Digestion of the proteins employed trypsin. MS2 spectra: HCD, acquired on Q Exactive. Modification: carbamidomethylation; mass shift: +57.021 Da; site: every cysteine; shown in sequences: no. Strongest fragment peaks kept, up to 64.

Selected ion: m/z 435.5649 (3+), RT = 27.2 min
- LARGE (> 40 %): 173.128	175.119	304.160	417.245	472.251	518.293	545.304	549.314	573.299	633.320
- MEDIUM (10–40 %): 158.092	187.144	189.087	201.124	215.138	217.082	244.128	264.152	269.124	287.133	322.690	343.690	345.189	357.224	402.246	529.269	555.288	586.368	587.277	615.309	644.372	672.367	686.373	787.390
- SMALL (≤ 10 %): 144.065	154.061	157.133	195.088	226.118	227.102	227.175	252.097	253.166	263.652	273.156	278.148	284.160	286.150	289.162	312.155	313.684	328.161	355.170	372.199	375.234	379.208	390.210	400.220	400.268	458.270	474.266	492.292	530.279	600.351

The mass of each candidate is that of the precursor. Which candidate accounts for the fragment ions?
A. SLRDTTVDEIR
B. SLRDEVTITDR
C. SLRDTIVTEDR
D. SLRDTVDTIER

D
Matches among the b and y ions: 6 for A, 4 for B, 7 for C and 11 for D.

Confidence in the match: near certain
Assigned peaks: 175.119 [y1], 304.160 [y2], 417.245 [y3], 518.293 [y4], 633.320 [y5], 201.124 [b2], 357.224 [b3], 472.251 [b4], 573.299 [b5], 672.367 [b6], 787.390 [b7], 158.092 [y1-17], 286.150 [y2-18], 287.133 [y2-17], 400.220 [y3-17], 615.309 [y5-18], 555.288 [b5-18], 278.148 [b5-18(2+)], 173.128 [a2], 545.304 [a5], 644.372 [a6], 187.144 [internal TI-28], 189.087 [internal DT-28], 215.138 [internal TI], 217.082 [internal DT]